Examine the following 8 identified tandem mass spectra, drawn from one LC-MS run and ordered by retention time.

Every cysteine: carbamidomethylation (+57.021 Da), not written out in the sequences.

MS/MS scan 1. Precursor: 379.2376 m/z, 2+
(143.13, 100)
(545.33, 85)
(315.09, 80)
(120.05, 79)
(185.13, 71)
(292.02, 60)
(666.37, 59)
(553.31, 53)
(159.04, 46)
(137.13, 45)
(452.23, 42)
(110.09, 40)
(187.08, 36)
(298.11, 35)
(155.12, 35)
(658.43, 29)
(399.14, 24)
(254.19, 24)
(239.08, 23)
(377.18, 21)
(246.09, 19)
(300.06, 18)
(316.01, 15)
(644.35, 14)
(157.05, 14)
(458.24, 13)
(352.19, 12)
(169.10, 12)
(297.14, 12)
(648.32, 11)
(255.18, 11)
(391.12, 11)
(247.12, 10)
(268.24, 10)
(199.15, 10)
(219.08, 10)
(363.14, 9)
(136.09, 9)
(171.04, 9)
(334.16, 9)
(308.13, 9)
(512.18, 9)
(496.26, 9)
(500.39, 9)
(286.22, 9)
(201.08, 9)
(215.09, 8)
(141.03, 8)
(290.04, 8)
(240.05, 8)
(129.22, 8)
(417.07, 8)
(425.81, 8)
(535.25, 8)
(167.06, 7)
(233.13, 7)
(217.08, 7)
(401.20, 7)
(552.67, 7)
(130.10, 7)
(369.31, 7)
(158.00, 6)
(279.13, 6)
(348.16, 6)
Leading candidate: VISGFVK(+8) (99%)
Calculated mass: 756.4625 Da | Cleavages seen: 6 of 6 | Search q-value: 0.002 | Precursor neutral mass: 756.461 Da
Matched peaks: 155.12 (y1), 254.19 (y2), 401.20 (y3), 458.24 (y4), 545.33 (y5), 658.43 (y6), 300.06 (b3), 137.13 (y1-18), 185.13 (a2), 120.05 (imm(F))

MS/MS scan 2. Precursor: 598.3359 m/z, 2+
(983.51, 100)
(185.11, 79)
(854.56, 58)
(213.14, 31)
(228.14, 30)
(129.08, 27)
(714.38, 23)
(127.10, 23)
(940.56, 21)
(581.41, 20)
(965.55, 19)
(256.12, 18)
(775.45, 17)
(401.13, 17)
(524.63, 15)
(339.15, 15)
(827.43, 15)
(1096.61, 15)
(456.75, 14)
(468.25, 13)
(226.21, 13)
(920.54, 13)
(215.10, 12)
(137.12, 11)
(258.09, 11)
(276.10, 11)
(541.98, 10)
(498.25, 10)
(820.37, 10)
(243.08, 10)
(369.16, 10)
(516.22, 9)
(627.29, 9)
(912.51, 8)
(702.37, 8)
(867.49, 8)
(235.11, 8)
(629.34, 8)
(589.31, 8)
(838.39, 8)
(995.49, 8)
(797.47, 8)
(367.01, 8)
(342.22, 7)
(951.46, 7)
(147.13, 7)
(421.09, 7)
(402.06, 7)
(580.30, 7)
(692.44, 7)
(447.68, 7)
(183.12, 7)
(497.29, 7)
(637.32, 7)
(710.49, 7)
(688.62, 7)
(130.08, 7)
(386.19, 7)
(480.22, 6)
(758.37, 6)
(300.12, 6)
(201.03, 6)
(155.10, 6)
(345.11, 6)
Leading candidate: VLEGSELELAK(+8) (99%)
Calculated mass: 1194.6587 Da | Cleavages seen: 9 of 10 | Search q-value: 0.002 | Precursor neutral mass: 1194.657 Da
Matched peaks: 155.10 (y1), 226.21 (y2), 339.15 (y3), 468.25 (y4), 581.41 (y5), 797.47 (y7), 854.56 (y8), 983.51 (y9), 1096.61 (y10), 213.14 (b2), 342.22 (b3), 137.12 (y1-18), 692.44 (y6-18), 965.55 (y9-18), 185.11 (a2), 589.31 (parent-18^2)

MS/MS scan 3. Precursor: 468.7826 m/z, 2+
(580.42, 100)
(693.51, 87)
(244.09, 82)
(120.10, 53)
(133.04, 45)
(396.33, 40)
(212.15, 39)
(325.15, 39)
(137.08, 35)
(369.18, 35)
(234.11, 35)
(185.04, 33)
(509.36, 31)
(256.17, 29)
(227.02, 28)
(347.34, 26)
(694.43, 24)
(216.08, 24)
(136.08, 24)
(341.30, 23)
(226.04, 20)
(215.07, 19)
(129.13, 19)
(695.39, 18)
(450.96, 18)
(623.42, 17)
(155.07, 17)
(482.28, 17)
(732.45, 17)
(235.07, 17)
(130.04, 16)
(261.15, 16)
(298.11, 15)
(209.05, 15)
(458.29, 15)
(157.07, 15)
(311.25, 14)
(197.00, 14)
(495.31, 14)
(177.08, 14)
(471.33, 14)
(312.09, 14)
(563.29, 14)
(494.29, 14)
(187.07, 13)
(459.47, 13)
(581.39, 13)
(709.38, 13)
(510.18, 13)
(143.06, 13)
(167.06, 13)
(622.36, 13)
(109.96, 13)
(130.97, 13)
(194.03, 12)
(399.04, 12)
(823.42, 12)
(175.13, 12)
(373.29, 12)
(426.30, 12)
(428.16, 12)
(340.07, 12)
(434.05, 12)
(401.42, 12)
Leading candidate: DQLALAIGK(+8) (99%)
Calculated mass: 935.5531 Da | Cleavages seen: 7 of 8 | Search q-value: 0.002 | Precursor neutral mass: 935.551 Da
Matched peaks: 155.07 (y1), 212.15 (y2), 325.15 (y3), 396.33 (y4), 509.36 (y5), 580.42 (y6), 693.51 (y7), 347.34 (y7^2), 244.09 (b2), 428.16 (b4), 137.08 (y1-18), 226.04 (b2-18), 227.02 (b2-17), 340.07 (b3-17), 216.08 (a2), 510.18 (y5 13C), 581.39 (y6 13C), 694.43 (y7 13C)

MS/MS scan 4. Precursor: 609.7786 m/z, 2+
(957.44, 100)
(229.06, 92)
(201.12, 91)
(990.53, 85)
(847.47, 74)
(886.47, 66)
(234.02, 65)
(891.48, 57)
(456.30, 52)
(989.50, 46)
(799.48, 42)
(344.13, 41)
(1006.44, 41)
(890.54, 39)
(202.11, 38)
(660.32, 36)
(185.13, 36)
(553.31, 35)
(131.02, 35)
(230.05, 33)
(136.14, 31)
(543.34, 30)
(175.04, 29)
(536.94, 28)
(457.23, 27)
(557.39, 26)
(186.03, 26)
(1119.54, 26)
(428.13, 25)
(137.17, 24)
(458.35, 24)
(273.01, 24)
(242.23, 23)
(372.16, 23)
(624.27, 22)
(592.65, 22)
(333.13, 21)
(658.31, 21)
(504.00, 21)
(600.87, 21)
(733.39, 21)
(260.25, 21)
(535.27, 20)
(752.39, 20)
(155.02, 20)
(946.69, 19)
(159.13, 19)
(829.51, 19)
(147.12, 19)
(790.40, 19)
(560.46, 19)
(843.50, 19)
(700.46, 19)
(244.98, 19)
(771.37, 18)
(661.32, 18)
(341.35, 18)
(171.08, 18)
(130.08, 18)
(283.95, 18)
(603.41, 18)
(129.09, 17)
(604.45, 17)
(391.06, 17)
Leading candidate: NFADIDDSWK(+8) (99%)
Calculated mass: 1217.5444 Da | Cleavages seen: 8 of 9 | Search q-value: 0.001 | Precursor neutral mass: 1217.543 Da
Matched peaks: 155.02 (y1), 341.35 (y2), 428.13 (y3), 543.34 (y4), 658.31 (y5), 771.37 (y6), 886.47 (y7), 957.44 (y8), 333.13 (b3), 244.98 (b2-17), 234.02 (a2), 600.87 (parent-18^2), 159.13 (imm(W))

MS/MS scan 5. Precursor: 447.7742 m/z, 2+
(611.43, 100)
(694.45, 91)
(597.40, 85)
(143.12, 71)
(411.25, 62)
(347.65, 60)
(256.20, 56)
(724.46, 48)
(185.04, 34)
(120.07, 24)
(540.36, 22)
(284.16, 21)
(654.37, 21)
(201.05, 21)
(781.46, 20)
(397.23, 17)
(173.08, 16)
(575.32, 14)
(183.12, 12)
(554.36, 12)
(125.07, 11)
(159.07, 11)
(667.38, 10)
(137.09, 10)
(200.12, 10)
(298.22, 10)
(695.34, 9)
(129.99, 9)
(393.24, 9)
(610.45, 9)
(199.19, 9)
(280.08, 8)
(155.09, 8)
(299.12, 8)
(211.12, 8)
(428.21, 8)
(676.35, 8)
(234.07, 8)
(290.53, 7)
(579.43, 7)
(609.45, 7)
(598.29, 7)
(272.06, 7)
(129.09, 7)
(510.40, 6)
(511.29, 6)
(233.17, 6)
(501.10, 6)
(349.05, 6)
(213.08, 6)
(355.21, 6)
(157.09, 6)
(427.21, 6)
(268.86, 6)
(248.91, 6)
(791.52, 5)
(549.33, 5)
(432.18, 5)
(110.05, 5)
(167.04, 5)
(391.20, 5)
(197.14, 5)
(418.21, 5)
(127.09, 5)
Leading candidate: ISPWLLR(+10) (99%)
Calculated mass: 893.5362 Da | Cleavages seen: 5 of 6 | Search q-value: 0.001 | Precursor neutral mass: 893.534 Da
Matched peaks: 185.04 (y1), 411.25 (y3), 597.40 (y4), 694.45 (y5), 347.65 (y5^2), 781.46 (y6), 391.20 (y6^2), 201.05 (b2), 167.04 (y1-18), 393.24 (y3-18), 183.12 (b2-18), 173.08 (a2), 298.22 (y2 or b3), 159.07 (imm(W)), 598.29 (y4 13C), 695.34 (y5 13C)

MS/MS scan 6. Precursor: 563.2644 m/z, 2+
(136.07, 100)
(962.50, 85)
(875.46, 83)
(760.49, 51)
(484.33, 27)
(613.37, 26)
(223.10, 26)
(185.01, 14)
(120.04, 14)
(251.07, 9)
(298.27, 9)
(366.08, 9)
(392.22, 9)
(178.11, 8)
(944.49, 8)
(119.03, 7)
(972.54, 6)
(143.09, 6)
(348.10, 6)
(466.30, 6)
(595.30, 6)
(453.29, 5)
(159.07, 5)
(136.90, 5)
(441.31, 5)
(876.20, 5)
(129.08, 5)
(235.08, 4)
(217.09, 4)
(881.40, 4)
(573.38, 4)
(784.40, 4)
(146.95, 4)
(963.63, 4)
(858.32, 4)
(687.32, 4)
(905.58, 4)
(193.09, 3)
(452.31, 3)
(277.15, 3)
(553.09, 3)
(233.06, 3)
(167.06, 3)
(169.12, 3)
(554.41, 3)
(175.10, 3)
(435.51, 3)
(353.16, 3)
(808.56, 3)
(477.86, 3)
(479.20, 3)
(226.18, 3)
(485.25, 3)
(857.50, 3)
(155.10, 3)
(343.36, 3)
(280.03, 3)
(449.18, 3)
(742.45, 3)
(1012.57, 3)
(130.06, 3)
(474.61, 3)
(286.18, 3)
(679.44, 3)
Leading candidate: YSDFEWLR(+10) (99%)
Calculated mass: 1124.5166 Da | Cleavages seen: 7 of 7 | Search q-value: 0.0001 | Precursor neutral mass: 1124.514 Da
Matched peaks: 185.01 (y1), 298.27 (y2), 484.33 (y3), 613.37 (y4), 760.49 (y5), 875.46 (y6), 962.50 (y7), 251.07 (b2), 366.08 (b3), 466.30 (y3-18), 595.30 (y4-18), 742.45 (y5-18), 857.50 (y6-18), 944.49 (y7-18), 233.06 (b2-18), 348.10 (b3-18), 223.10 (a2), 120.04 (imm(F)), 159.07 (imm(W)), 963.63 (y7 13C)

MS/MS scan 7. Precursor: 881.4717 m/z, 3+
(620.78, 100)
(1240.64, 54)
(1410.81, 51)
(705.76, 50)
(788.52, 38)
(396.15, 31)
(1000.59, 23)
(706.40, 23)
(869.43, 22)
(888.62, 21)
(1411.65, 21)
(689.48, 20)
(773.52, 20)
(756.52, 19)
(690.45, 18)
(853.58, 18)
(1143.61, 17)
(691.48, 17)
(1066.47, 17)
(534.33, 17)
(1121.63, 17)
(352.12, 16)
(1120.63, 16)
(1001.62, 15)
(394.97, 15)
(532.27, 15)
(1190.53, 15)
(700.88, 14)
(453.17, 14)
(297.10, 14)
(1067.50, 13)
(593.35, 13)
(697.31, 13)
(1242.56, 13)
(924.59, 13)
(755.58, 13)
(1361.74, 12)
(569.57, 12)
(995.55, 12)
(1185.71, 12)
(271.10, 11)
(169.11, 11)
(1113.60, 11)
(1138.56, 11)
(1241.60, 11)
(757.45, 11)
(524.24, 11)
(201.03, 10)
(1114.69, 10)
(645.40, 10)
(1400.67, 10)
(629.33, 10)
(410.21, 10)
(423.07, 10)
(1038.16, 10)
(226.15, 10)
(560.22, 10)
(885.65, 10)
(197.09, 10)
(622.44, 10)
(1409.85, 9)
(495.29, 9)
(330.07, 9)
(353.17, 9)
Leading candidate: LVAGSTDQLLSAFVPPEEPPLQPAR(+10) (90%)
Calculated mass: 2641.3991 Da | Cleavages seen: 4 of 24 | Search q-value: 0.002 | Precursor neutral mass: 2641.393 Da
Matched peaks: 788.52 (y7), 394.97 (y7^2), 1143.61 (y10), 1240.64 (y11), 620.78 (y11^2), 885.65 (b9), 410.21 (b5-18), 1241.60 (y11 13C)

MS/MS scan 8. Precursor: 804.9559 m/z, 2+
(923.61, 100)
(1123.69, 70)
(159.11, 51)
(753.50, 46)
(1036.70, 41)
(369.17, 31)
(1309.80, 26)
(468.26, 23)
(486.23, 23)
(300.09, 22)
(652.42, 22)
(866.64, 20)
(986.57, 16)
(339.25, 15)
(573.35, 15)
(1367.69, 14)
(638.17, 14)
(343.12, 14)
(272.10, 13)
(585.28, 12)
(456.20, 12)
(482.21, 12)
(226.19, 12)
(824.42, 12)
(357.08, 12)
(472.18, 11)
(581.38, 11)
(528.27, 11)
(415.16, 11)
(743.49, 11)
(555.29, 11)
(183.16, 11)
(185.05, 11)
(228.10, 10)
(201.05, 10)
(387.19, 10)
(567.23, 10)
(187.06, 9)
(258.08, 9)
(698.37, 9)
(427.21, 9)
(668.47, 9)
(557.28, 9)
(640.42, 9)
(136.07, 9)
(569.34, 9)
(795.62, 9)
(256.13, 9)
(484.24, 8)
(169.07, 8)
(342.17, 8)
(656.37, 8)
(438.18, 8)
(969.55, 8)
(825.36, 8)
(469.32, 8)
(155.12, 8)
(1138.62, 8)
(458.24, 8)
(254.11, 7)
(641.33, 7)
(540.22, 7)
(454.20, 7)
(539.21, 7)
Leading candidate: ADIWSLGITAIELAK(+8) (99%)
Calculated mass: 1607.9014 Da | Cleavages seen: 12 of 14 | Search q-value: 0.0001 | Precursor neutral mass: 1607.897 Da
Matched peaks: 155.12 (y1), 226.19 (y2), 339.25 (y3), 581.38 (y5), 652.42 (y6), 753.50 (y7), 866.64 (y8), 923.61 (y9), 1036.70 (y10), 1123.69 (y11), 1309.80 (y12), 187.06 (b2), 300.09 (b3), 486.23 (b4), 573.35 (b5), 743.49 (b7), 169.07 (b2-18), 555.29 (b5-18), 668.47 (b6-18), 272.10 (a3), 458.24 (a4), 468.26 (b4-18 or y4)

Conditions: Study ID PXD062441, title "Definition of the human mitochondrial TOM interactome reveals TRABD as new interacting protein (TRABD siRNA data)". Species: Homo sapiens. Experimental condition: strain: HEK293 Flp-In T-REx; material: whole cell lysate; medium: SILAC DMEM high glucose with 10% dialyzed FBS; time: 72 h after siRNA transfection; silac mix: TRABD siRNA versus non-targeting siRNA. Proteins were digested with trypsin. Instrument = Orbitrap Ascend; fragmentation = HCD. MS2 resolution: low (0.5 m/z tolerance).